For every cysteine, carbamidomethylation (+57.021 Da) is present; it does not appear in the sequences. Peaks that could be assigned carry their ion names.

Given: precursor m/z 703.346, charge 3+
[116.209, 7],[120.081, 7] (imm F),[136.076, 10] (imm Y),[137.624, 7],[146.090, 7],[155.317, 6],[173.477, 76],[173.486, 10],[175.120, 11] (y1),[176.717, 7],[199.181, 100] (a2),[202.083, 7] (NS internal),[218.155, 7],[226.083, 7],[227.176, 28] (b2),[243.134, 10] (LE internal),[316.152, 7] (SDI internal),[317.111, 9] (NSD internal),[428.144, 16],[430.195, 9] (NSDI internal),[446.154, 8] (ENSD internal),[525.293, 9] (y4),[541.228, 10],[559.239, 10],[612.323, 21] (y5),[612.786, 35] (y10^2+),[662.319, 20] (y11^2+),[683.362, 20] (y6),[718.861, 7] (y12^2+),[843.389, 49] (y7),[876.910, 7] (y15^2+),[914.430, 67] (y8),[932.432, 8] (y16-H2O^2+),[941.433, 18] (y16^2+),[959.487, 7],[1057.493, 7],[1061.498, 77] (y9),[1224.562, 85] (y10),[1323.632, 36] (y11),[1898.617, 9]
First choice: ILENSDIVYFACASHNVR (99%)
Molecular formula: C92H142N26O29S; Theoretical neutral mass: 2107.0157 Da; Source protein: L-glutamate gamma-semialdehyde dehydrogenase (putA, Q725V6); Location: 347-364; Measured neutral mass: 2107.016 Da; Order taken from the database: N4-D6, H15-V17

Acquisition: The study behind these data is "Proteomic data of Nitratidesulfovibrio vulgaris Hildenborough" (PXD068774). The sample comes from Nitratidesulfovibrio vulgaris str. Hildenborough. Conditions of this sample: strain: Hildenborough DSM 644; material: whole cell pellet; treatment: no sulfamethoxazole; dose: 0 µM; medium: hydrogen, acetate, sulfate; time: day 31, late stationary phase; extract: tryptic digest of crude extract. The digestion used trypsin. How were the spectra acquired? On Orbitrap Fusion, using HCD.